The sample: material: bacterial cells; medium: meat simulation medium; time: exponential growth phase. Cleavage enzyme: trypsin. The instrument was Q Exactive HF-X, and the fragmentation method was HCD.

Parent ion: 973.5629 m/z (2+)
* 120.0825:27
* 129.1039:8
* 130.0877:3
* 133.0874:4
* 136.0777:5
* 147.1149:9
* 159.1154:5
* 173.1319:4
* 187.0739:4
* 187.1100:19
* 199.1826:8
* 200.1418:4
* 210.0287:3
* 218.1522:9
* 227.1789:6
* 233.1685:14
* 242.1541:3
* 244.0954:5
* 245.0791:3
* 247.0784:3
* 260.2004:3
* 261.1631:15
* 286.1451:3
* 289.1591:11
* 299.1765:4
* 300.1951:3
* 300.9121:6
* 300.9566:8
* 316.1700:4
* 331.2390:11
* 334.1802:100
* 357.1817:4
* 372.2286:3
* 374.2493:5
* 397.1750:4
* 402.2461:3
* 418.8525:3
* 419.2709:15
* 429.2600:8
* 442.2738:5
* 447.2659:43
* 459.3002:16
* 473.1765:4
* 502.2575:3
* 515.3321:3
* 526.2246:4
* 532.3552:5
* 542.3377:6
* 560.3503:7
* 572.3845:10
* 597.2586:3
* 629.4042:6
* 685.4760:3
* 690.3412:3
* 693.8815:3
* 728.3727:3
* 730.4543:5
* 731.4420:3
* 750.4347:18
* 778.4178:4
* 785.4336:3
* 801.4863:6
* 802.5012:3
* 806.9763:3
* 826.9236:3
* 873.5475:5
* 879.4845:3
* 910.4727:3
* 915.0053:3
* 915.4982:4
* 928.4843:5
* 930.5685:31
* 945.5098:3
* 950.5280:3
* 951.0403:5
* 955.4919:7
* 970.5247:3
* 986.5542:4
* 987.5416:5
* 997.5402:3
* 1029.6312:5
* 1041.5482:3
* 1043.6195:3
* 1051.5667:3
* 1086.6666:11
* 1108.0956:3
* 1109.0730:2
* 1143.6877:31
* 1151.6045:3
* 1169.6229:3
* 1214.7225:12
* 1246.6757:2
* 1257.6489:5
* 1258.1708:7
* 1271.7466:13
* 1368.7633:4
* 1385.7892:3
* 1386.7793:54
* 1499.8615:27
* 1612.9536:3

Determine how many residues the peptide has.
Its length is 20 residues.

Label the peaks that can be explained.
120.0825 is imm. F, 129.1039 is y1-H2O, 130.0877 is y1-NH3, 147.1149 is y1, 159.1154 is a2, 187.1100 is b2, 199.1826 is internal IL-CO, 200.1418 is y2-H2O, 218.1522 is y2, 227.1789 is internal IL, 233.1685 is internal FI-CO, 242.1541 is internal IQ, 244.0954 is internal N(deam)GA, 261.1631 is internal FI, 286.1451 is internal LN(deam)G, 316.1700 is b3-H2O, 331.2390 is y3, 334.1802 is b3, 357.1817 is internal LN(deam)GA, 374.2493 is internal FIL, 419.2709 is a4, 429.2600 is b4-H2O, 442.2738 is y4-NH3, 447.2659 is b4, 459.3002 is y4, 532.3552 is a5, 542.3377 is b5-H2O, 560.3503 is b5, 572.3845 is y5, 685.4760 is y6, 750.4347 is y16 2+, 785.4336 is b8-H2O, 806.9763 is y17 2+, 873.5475 is y8, 930.5685 is y9, 1086.6666 is y11, 1143.6877 is y12, 1214.7225 is y13, 1271.7466 is y14, 1368.7633 is y15-H2O, 1386.7793 is y15, 1499.8615 is y16, 1612.9536 is y17

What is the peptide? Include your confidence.
SVFILN(deam)GAGGVGSTLIQLAK
Confidence in the match: 99%

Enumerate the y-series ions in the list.
y1, y2, y3, y4, y5, y6, y8, y9, y11, y12, y13, y14, y15, y16 and y17.